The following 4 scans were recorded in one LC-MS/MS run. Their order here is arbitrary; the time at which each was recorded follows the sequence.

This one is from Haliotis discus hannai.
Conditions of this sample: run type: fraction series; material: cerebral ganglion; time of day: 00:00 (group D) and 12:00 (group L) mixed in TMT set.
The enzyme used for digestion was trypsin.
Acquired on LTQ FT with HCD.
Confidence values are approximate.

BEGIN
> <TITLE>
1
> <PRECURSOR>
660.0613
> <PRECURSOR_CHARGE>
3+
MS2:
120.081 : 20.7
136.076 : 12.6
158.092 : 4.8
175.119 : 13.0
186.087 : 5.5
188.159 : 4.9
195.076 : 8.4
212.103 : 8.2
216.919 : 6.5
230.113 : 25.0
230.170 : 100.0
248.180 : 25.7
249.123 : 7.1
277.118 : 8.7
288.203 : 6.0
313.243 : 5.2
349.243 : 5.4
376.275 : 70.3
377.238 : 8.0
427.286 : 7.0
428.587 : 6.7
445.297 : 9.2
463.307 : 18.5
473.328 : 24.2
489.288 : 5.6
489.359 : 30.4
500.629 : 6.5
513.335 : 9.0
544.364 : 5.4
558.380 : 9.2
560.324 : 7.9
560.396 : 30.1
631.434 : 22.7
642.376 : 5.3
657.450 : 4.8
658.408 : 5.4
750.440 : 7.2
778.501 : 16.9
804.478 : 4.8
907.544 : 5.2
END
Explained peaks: 120.08 imm(F), 212.10 b2-H2O, 230.11 b2, 230.17 whole tag, 376.28 y1, 489.36 y2, 544.36 int(SK(tmt)V), 558.38 int(LSK(tmt)), 560.40 y3, 631.43 y4, 657.45 int(LSK(tmt)V), 658.41 int(SK(tmt)VN), 778.50 y5, 907.54 y6
Peptide call: TQLSK(tmt)VNAEFAALK(tmt)
Match probability: 99%
Retention time: 56.1 min

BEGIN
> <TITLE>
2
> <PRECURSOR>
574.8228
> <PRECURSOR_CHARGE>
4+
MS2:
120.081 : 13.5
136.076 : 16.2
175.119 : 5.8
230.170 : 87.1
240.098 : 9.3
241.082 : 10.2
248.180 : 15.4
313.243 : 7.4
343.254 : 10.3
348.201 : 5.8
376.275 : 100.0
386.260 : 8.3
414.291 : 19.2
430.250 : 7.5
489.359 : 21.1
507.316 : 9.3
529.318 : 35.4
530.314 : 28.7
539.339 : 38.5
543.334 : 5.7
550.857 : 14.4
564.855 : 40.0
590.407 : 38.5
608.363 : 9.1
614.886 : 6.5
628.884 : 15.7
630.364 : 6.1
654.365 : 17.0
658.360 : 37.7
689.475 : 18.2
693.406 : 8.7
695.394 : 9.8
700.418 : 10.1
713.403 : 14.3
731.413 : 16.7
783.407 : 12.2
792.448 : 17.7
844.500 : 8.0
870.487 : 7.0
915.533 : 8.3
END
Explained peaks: 136.08 imm(Y), 230.17 whole tag, 343.25 b1, 376.28 y1, 414.29 b2, 529.32 b3, 539.34 y2, 564.86 b6^2+, 628.88 b7^2+, 630.36 a4, 654.37 y3, 658.36 b4, 693.41 b8^2+, 783.41 y4
Peptide call: (tmt)-LADELK(tmt)QEQEN(deam)YK(tmt)
Match probability: 99%
Retention time: 48.8 min

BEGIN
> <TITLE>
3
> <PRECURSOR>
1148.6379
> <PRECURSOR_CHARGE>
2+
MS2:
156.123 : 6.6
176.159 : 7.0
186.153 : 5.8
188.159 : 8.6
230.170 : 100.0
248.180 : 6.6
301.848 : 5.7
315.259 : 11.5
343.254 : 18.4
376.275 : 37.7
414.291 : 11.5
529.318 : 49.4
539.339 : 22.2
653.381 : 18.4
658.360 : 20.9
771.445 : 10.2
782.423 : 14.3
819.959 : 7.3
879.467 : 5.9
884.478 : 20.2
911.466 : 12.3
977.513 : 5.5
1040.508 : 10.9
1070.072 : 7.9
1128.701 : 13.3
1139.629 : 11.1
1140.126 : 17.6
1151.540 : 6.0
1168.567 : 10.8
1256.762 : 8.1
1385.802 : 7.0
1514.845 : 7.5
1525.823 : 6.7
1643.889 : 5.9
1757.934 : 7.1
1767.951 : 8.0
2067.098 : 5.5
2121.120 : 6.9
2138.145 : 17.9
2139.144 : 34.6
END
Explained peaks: 230.17 whole tag, 315.26 a1, 343.25 b1, 376.28 y1, 414.29 b2, 529.32 b3, 539.34 y2, 653.38 y3, 658.36 b4, 771.45 b5, 782.42 y4, 819.96 y9^2+, 879.47 b11^2+, 884.48 y10^2+, 911.47 y5, 977.51 y12^2+, 1040.51 y6, 1128.70 b6, 1139.63 prec-H2O^2+, 1140.13 prec-NH3^2+, 1151.54 y7-NH3, 1168.57 y7, 1256.76 b7, 1385.80 b8, 1514.85 b9, 1525.82 y8, 1643.89 b10, 1757.93 b11, 1767.95 y10
Peptide call: (tmt)-LADELK(tmt)QEQ(deam)ENYK(tmt)
Match probability: 99%
Retention time: 54.9 min

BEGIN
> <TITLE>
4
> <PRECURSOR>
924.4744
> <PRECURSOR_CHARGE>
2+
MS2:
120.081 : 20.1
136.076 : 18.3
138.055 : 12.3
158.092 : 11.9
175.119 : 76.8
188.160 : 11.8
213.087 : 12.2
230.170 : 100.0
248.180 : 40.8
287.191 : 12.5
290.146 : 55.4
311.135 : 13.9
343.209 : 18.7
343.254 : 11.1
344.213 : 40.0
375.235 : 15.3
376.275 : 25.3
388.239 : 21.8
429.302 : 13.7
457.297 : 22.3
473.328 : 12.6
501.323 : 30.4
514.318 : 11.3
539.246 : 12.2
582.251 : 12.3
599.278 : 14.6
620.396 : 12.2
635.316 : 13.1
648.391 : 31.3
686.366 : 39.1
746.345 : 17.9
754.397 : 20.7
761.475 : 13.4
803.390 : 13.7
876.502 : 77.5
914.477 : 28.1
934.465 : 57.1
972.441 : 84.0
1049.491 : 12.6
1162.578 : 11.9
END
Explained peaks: 158.09 y1-NH3, 175.12 y1, 230.17 whole tag, 344.21 b1, 375.24 y3, 429.30 a2, 457.30 b2, 635.32 y5, 686.37 b4, 746.35 y6-H2O, 914.48 b6, 934.47 y8, 1049.49 y9, 1162.58 y10
Peptide call: (tmt)-NLNDLN(deam)LGEMESLR
Match probability: 99%
Retention time: 75.5 min